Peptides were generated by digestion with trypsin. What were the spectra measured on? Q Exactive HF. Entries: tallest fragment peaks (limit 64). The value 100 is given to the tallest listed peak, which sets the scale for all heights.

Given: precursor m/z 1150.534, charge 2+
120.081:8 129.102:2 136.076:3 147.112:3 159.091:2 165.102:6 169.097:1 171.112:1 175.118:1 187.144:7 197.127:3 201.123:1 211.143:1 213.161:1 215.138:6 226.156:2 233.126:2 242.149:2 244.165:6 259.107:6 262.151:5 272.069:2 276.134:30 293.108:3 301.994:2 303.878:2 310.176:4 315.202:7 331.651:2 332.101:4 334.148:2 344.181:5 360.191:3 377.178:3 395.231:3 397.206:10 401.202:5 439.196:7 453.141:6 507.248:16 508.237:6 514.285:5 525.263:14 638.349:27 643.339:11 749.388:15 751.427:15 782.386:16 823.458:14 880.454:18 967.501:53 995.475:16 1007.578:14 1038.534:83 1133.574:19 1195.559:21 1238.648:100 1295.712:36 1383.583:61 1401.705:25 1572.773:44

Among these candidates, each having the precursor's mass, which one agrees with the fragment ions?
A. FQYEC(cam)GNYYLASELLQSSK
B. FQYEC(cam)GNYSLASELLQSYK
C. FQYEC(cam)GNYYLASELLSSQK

B

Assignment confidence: confident, 99%
Explained peaks: y1 147.112; y2 310.176; y3 397.206; y4 525.263; y5 638.349; y6 751.427; y7 880.454; y8 967.501; y9 1038.534; y11 1238.648; y12 1401.705; y14 1572.773; b2 276.134; b3 439.196; y1-H2O 129.102; y4-H2O 507.248; y4-NH3 508.237; y13-H2O(2+) 749.388; b2-NH3 259.107; int(SL) 201.123; int(LQ) 242.149; int(C(cam)GN) 332.101; int(LASE) 401.202; int(YEC(cam)) 453.141; imm. F 120.081; imm. Y 136.076